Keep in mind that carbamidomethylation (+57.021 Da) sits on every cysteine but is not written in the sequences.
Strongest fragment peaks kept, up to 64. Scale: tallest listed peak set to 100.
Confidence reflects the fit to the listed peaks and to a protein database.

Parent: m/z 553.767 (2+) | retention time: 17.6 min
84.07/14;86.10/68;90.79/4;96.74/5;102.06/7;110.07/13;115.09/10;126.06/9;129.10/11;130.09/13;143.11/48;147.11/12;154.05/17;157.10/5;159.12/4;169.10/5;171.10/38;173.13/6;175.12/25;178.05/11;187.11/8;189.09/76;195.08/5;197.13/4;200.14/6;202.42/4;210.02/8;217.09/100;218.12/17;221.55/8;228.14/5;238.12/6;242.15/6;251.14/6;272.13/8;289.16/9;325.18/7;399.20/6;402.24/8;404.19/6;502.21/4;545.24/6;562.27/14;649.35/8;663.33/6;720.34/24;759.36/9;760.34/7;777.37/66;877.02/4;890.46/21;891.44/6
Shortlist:
* SELGGTCLNR | 99%
Mods: only the fixed ones
Formula: C43H75N15O17S
Bonds covered: 8 of 9
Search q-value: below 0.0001
Source protein: Dihydrolipoyl dehydrogenase (lpdA, A0A0H2ZLP5)
Protein positions: 137-146
Fragment annotation: 86.10 [immonium L/I], 102.06 [immonium E], 175.12 [y1], 189.09 [a2], 217.09 [b2], 272.13 [y2-NH3], 289.16 [y2], 402.24 [y3], 545.24 [precursor-NH3++], 562.27 [y4], 663.33 [y5], 720.34 [y6], 759.36 [y7-H2O], 760.34 [y7-NH3], 777.37 [y7], 890.46 [y8]

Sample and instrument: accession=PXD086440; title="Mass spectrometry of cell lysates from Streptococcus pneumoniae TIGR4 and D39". Species in the dataset: Streptococcus pneumoniae TIGR4 and Streptococcus pneumoniae D39. Sample details: strain: TIGR4; genotype: wild type; material: cell lysate; extract: size-exclusion fractions 4-5, >10 kDa, SDS-PAGE band. Enzyme used for proteolysis: trypsin. Instrument | Q Exactive HF.